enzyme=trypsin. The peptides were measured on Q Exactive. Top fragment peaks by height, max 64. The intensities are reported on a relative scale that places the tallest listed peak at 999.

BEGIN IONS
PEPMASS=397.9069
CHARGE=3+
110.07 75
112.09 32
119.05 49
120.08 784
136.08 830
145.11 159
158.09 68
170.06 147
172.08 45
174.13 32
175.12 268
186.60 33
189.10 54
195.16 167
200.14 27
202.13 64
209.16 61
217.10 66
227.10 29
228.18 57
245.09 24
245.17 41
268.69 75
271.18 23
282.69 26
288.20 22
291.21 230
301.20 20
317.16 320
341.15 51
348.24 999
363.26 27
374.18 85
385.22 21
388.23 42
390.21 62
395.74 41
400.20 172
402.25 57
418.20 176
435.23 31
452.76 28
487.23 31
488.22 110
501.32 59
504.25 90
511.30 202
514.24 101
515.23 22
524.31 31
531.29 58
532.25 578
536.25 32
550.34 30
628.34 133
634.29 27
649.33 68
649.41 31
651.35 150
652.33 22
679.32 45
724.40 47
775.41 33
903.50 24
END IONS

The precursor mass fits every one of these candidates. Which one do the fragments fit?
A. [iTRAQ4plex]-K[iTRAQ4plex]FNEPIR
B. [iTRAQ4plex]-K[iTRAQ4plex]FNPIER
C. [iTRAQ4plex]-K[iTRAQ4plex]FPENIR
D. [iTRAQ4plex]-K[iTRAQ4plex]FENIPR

[iTRAQ4plex]-K[iTRAQ4plex]FPENIR, option C. Match counts for b and y ions: 7 for A, 5 for B, 10 for C and 5 for D.

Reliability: 0.99
Explained peaks: 175.12 (y1), 288.20 (y2), 402.25 (y3), 531.29 (y4), 628.34 (y5), 775.41 (y6), 209.16 (b1++), 282.69 (b2++), 395.74 (b4++), 452.76 (b5++), 158.09 (y1-NH3), 271.18 (y2-NH3), 385.22 (y3-NH3), 341.15 (PEN internal), 112.09 (imm R-NH3), 120.08 (imm F), 145.11 (cleaved tag)